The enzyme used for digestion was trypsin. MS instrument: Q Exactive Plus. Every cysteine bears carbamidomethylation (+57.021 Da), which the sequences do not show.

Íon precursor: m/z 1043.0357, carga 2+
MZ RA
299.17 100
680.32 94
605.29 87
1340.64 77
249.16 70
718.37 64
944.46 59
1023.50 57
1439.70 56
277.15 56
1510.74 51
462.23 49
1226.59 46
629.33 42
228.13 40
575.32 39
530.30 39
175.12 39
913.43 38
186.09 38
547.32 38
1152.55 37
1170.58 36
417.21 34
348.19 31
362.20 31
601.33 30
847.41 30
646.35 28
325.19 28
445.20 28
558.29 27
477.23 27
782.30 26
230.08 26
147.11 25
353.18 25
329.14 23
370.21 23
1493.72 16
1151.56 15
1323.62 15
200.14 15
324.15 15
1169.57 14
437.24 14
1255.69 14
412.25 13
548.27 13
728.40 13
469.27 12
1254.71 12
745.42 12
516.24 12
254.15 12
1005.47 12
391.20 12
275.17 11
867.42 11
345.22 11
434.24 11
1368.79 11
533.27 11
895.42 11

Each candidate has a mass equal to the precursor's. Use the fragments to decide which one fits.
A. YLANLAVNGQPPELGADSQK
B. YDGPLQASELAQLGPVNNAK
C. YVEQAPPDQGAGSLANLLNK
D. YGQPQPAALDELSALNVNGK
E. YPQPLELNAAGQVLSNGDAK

Option: A; peptide: YLANLAVNGQPPELGADSQK. In terms of matched b and y ions, the counts are 20 for A, 1 for B, 1 for C, 1 for D and 1 for E.

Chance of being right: 0.99
Annotated peaks:
147.11,y1
186.09,AN internal
200.14,NL-CO internal
228.13,NL internal
249.16,a2
275.17,y2
277.15,b2
299.17,LAN internal
324.15,PPE internal
348.19,b3
362.20,y3
370.21,ANLA internal
412.25,LANL internal
434.24,a4
437.24,PPEL internal
445.20,b4-NH3
462.23,b4
477.23,y4
547.32,a5
548.27,y5
558.29,b5-NH3
575.32,b5
605.29,y6
629.33,b6-NH3
646.35,b6
718.37,y7
728.40,b7-NH3
745.42,b7
847.41,y8
944.46,y9
1023.50,y10-H2O
1151.56,y11-H2O
1152.55,y11-NH3
1169.57,y11
1226.59,y12
1323.62,y13-NH3
1340.64,y13
1439.70,y14
1493.72,y15-NH3
1510.74,y15